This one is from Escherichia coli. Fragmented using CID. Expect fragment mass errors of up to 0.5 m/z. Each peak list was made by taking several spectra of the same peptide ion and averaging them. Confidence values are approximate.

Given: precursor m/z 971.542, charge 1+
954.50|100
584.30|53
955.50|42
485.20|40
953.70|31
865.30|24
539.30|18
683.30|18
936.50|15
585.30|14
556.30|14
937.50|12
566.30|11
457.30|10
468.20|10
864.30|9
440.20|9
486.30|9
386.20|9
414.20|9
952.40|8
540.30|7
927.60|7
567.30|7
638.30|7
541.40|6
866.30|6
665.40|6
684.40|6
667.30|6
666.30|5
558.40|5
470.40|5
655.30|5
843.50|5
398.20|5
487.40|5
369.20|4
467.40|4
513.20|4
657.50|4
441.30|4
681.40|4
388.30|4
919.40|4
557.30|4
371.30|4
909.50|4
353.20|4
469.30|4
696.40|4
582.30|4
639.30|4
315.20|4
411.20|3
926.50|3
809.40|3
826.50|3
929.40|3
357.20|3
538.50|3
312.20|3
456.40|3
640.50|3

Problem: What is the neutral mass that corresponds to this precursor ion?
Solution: It comes to 970.535 Da, via (m/z − 1.00728) × 1.

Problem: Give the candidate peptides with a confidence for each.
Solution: GAWVAVVNR
Confidence: 99%

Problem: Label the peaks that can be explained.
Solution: [(386.20, "a4"), (414.20, "b4"), (457.30, "a5"), (485.20, "b5"), (486.30, "b5 iso1"), (556.30, "a6"), (566.30, "b6-H2O"), (584.30, "b6"), (585.30, "b6 iso1"), (683.30, "b7"), (684.40, "b7 iso1"), (953.70, "precursor-H2O"), (954.50, "precursor-NH3")]

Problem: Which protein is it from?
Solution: Outer membrane protein assembly factor BamD (bamD, P0AC02), residues 189 to 197.